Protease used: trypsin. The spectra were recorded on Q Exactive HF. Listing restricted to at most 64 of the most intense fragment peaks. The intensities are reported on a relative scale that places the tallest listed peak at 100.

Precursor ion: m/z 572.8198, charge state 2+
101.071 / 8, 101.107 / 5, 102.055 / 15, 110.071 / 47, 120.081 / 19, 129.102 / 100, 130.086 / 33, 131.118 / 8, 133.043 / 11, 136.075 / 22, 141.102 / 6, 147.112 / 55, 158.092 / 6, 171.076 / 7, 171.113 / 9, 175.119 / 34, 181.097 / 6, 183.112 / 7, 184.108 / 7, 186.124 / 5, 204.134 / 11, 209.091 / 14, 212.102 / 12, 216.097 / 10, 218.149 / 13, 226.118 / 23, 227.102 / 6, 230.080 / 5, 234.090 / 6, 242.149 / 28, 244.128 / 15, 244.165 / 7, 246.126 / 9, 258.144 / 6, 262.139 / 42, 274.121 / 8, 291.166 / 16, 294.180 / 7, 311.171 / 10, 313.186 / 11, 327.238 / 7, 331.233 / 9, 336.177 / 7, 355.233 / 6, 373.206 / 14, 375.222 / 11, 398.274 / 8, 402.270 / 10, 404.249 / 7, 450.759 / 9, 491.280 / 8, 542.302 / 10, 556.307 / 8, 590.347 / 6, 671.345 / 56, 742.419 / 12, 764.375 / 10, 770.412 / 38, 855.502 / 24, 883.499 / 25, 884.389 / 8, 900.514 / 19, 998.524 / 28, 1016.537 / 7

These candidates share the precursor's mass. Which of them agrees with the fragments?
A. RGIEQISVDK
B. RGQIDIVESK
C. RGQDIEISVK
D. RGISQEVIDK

Which one? D, RGISQEVIDK. The b and y ions that match come to 4 for A, 2 for B, 2 for C and 9 for D.

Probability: 0.98
Explained peaks:
m/z 129.102: y1-H2O+
m/z 671.345: b6+
m/z 147.112: y1+
m/z 262.139: y2+
m/z 770.412: b7+
m/z 130.086: y1-NH3+
m/z 998.524: b9+
m/z 883.499: b8+
m/z 855.502: a8+
m/z 244.128: y2-H2O+
m/z 102.055: immonium E
m/z 742.419: a7+
m/z 375.222: y3+
m/z 542.302: b5+
m/z 101.071: immonium Q
m/z 336.177: b6++
m/z 258.144: int GIS
m/z 101.107: immonium K